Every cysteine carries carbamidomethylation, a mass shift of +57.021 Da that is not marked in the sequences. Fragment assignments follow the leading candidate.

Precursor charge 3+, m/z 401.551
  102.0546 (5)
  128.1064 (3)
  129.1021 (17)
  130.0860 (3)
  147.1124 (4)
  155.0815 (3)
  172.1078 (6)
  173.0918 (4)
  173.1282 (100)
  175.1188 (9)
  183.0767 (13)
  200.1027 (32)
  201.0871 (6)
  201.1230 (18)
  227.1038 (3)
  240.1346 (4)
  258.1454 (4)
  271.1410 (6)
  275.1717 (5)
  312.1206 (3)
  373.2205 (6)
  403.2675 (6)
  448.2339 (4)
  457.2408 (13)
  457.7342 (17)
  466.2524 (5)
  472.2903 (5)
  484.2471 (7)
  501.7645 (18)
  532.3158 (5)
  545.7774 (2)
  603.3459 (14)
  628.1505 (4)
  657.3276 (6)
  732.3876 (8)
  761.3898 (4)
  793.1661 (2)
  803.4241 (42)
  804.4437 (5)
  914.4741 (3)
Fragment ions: 147.1124: y1; 275.1717: y2; 403.2675: y3; 532.3158: y4; 603.3459: y5; 732.3876: y6; 803.4241: y7; 466.2524: y8++; 501.7645: y9++; 201.1230: b2; 129.1021: y1-H2O; 130.0860: y1-NH3; 258.1454: y2-NH3; 457.2408: y8-H2O++; 457.7342: y8-NH3++; 173.1282: a2; 172.1078: internal AQ-CO; 173.0918: internal AE-CO; 183.0767: internal AE-H2O; 200.1027: internal AQ; 201.0871: internal AE; 271.1410: internal AQA; 102.0546: E immonium
Call: SLAQAEAEKQK
Confidence: almost certain, 99%
PTMs: none | Theoretical neutral mass: 1201.6303 Da | Intensity explained: 83% | Cleavages seen: 9 of 10 | Species: Homo sapiens | Neutral mass: 1201.631 Da | Order not fixed by the main ion series: S1-L2

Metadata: The sample was obtained from Homo sapiens. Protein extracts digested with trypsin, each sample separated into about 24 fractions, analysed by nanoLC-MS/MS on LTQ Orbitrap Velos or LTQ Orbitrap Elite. Proteins were subjected to digestion with trypsin. The method of fragmentation was HCD.